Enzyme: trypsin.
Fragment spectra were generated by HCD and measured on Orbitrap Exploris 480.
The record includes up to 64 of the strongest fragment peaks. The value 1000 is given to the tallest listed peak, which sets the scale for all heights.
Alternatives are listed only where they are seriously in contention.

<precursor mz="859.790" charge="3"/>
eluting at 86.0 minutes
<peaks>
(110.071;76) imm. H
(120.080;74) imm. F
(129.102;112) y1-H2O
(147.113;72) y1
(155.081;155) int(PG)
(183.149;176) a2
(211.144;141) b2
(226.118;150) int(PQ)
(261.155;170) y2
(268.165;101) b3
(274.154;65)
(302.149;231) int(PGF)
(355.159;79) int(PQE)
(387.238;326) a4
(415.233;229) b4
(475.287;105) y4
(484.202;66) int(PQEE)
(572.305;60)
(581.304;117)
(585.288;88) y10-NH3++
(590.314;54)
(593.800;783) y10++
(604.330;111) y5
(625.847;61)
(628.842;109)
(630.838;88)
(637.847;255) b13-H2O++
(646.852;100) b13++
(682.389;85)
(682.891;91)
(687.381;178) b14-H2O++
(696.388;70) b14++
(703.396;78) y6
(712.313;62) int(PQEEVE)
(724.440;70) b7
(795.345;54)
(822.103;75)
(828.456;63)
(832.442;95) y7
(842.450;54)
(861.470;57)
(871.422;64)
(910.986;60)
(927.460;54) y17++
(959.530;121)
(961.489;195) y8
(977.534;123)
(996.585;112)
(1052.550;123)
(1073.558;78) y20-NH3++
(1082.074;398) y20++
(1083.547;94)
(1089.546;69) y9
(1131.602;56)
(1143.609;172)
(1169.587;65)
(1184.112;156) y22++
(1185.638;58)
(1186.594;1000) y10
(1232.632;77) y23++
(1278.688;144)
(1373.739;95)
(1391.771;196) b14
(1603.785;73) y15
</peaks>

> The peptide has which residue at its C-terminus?
K, that is, lysine.

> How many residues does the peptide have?
24 residues long.

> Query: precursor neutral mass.
2576.348 Da, calculated as (m/z − 1.00728) × 3.

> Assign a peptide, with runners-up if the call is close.
1. LPGFPIVLHGSSSVPQEEVETINK: 0.99